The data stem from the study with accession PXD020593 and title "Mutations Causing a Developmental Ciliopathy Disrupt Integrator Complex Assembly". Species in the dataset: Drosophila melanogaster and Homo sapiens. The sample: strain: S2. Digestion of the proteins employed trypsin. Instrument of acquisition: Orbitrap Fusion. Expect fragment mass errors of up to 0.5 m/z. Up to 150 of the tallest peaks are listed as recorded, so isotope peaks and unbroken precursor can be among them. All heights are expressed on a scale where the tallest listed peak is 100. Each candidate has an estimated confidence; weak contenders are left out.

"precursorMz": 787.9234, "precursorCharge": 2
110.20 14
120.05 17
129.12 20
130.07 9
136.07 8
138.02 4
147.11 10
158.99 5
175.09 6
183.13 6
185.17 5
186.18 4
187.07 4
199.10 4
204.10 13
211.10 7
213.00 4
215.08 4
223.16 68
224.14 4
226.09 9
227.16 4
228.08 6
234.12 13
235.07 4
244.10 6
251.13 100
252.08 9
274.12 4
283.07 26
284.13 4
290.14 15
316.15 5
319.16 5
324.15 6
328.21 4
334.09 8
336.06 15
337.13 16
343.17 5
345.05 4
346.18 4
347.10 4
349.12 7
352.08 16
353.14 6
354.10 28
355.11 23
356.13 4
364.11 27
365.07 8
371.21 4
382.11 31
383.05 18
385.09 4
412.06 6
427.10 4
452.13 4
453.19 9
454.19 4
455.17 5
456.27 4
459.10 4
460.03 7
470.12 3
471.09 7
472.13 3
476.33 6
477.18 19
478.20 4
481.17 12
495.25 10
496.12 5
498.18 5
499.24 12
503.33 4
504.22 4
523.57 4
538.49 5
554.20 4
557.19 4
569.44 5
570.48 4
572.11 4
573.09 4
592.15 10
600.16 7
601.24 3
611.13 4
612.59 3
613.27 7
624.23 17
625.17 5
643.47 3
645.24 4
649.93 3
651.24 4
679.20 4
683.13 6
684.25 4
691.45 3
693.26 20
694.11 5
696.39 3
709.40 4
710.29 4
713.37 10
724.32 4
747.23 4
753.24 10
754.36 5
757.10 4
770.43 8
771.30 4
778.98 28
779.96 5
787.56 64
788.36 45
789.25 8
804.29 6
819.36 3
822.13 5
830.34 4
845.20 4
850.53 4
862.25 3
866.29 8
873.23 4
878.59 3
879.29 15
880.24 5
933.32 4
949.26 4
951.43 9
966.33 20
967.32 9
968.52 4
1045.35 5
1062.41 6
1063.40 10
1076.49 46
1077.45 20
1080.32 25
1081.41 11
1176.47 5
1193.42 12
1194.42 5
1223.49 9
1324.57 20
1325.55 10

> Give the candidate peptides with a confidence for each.
HLTFPLLEFLC[+57.0215]GK, probability 0.99

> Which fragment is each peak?
immonium F 120.05
y1-H2O 129.12
y1 147.11
y2-NH3 187.07
y2 204.10
a2 223.16
b2 251.13
a3 324.15
b3-H2O 334.09
b3 352.08
y3 364.11
y3 isotope 365.07
y4 477.18
y4 isotope 478.20
b4-H2O 481.17
b4 499.24
y5 624.23
y5 isotope 625.17
b6 709.40
y6 753.24
y6 isotope 754.36
prec-H2O^2+ 778.98
y7 866.29
b8 951.43
y9 1076.49
y9 isotope 1077.45
y10 1223.49
y11 1324.57
y11 isotope 1325.55